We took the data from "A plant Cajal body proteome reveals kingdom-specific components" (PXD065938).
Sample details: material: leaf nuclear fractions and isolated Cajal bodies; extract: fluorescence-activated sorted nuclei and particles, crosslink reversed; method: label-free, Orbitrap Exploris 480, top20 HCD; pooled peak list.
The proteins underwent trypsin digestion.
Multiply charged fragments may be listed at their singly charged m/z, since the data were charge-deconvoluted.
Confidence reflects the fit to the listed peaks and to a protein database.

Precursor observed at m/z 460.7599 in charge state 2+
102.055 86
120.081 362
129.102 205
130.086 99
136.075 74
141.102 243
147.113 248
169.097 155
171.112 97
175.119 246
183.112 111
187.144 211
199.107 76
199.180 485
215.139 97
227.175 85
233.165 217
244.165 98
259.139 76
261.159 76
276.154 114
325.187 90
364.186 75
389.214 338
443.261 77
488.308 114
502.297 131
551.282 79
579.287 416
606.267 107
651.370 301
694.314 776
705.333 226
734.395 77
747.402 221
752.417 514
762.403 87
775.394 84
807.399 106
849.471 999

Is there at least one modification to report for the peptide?
None.

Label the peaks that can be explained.
147.113 y1 +K, 276.154 y2 +E, 488.308 y4 +VI, 651.370 y5 +Y, 752.417 y6 +T, 849.471 y7 +P, 169.097 b2 +AP, 129.102 y1-H2O, 130.086 y1-NH3, 141.102 a2, 364.186 int. TYV, 102.055 immonium E, 136.075 immonium Y

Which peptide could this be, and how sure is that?
APTYVIEK, 99%

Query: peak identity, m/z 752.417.
The signal at m/z 752.417 corresponds to y6, namely the last 6 residues (TYVIEK), charge 1+.

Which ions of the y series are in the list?
y1, y2, y4, y5, y6 and y7.

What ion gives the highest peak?
m/z 849.471 corresponds to y7, i.e. the last 7 residues (PTYVIEK), charge 1+.